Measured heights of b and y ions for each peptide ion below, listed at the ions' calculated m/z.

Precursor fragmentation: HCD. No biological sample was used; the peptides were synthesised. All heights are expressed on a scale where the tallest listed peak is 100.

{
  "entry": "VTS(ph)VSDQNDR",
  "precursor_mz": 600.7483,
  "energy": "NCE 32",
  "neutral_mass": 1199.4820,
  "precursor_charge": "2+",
  "MZ": [175.119, 201.123, 290.146, 367.657, 368.122, 404.189, 532.247, 551.214, 647.274, 734.306, 833.375, 1000.373, 1101.421],
  "ab": [11, 20, 3, 2, 5, 8, 20, 2, 20, 100, 18, 15, 1],
  "assignment": ["y1", "b2", "y2", "y6 2+", "b3", "y3", "y4", "y9 2+", "y5", "y6", "y7", "y8", "y9"]
}

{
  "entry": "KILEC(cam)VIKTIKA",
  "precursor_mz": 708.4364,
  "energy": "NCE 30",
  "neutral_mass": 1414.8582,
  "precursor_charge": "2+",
  "MZ": [218.150, 242.186, 331.234, 355.270, 432.282, 466.784, 484.313, 543.323, 560.377, 587.847, 599.865, 644.344, 663.913, 673.461, 743.412, 772.529, 856.496, 932.560, 984.591, 1061.602, 1085.639, 1174.686, 1198.723],
  "ab": [100, 73, 13, 20, 23, 7, 10, 27, 23, 20, 13, 17, 60, 13, 23, 7, 37, 27, 20, 20, 27, 50, 23],
  "assignment": ["y2", "b2", "y3", "b3", "y4", "y8 2+", "b4", "b9 2+", "y5", "y10 2+", "b10 2+", "b5", "b11 2+", "y6", "b6", "y7", "b7", "y8", "b8", "y9", "b9", "y10", "b10"]
}

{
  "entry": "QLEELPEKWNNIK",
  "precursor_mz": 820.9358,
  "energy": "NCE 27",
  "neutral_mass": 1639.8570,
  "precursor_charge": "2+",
  "MZ": [147.113, 242.150, 260.197, 371.193, 500.235, 514.780, 613.319, 674.362, 700.364, 756.906, 1028.552, 1270.679, 1399.722],
  "ab": [16, 9, 11, 11, 16, 16, 11, 13, 9, 9, 100, 16, 20],
  "assignment": ["y1", "b2", "y2", "b3", "b4", "y8 2+", "b5", "y5", "y11 2+", "y12 2+", "y8", "y10", "y11"]
}

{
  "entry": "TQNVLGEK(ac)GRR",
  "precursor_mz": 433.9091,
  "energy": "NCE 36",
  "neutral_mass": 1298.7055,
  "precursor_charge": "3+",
  "MZ": [175.119, 230.114, 279.677, 344.156, 344.198, 372.709, 388.242, 429.251, 478.785, 535.807, 558.347, 599.836, 687.390, 744.411, 857.495],
  "ab": [32, 36, 28, 6, 4, 63, 5, 89, 41, 100, 5, 12, 1, 18, 10],
  "assignment": ["y1", "b2", "y4 2+", "b3", "y5 2+", "y6 2+", "y3", "y7 2+", "y8 2+", "y9 2+", "y4", "y10 2+", "y5", "y6", "y7"]
}

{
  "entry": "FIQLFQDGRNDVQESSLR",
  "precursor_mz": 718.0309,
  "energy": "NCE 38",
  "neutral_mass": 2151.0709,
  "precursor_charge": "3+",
  "MZ": [175.119, 261.160, 288.203, 389.218, 462.267, 591.310, 630.818, 688.332, 719.368, 752.361, 818.437, 825.895, 882.437, 933.464, 946.466, 1047.506],
  "ab": [64, 39, 7, 37, 34, 26, 100, 29, 24, 34, 51, 75, 67, 6, 81, 18],
  "assignment": ["y1", "b2", "y2", "b3", "y4", "y5", "y11 2+", "y12 2+", "y6", "y13 2+", "y7", "y14 2+", "y15 2+", "y8", "y16 2+", "y9"]
}

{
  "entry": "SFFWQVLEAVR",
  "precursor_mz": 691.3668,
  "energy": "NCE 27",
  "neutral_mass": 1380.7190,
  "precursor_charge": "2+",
  "MZ": [175.119, 235.108, 274.187, 345.224, 382.176, 407.743, 474.267, 500.782, 568.255, 574.317, 587.351, 686.420, 696.314, 795.382, 814.478, 908.466, 1000.557, 1037.509, 1108.546, 1147.626],
  "ab": [17, 62, 8, 19, 42, 2, 32, 13, 13, 12, 62, 77, 6, 7, 100, 2, 72, 1, 1, 32],
  "assignment": ["y1", "b2", "y2", "y3", "b3", "y7 2+", "y4", "y8 2+", "b4", "y9 2+", "y5", "y6", "b5", "b6", "y7", "b7", "y8", "b8", "b9", "y9"]
}

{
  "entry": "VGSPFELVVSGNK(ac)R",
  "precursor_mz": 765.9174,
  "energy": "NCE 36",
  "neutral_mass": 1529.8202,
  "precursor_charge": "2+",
  "MZ": [157.097, 175.119, 244.129, 345.224, 459.267, 488.250, 516.289, 603.321, 617.293, 644.356, 702.389, 730.377, 801.458, 914.542, 1043.584, 1190.653, 1287.706, 1374.738, 1431.759],
  "ab": [11, 11, 5, 3, 9, 4, 23, 62, 3, 1, 100, 3, 84, 63, 49, 23, 11, 1, 3],
  "assignment": ["b2", "y1", "b3", "y2", "y3", "b5", "y4", "y5", "b6", "y11 2+", "y6", "b7", "y7", "y8", "y9", "y10", "y11", "y12", "y13"]
}

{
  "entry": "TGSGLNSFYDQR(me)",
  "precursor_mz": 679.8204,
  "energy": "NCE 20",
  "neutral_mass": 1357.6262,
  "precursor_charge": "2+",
  "MZ": [159.076, 189.135, 246.108, 303.130, 317.193, 416.214, 432.220, 530.257, 557.270, 595.283, 600.786, 617.289, 629.297, 742.352, 764.357, 829.384, 927.421, 943.427, 1042.448, 1056.511, 1113.532, 1200.564],
  "ab": [7, 8, 9, 12, 72, 44, 22, 25, 10, 50, 45, 8, 16, 46, 10, 68, 5, 100, 40, 16, 20, 3],
  "assignment": ["b2", "y1", "b3", "b4", "y2", "b5", "y3", "b6", "y9 2+", "y4", "y10 2+", "b7", "y11 2+", "y5", "b8", "y6", "b9", "y7", "b10", "y8", "y9", "y10"]
}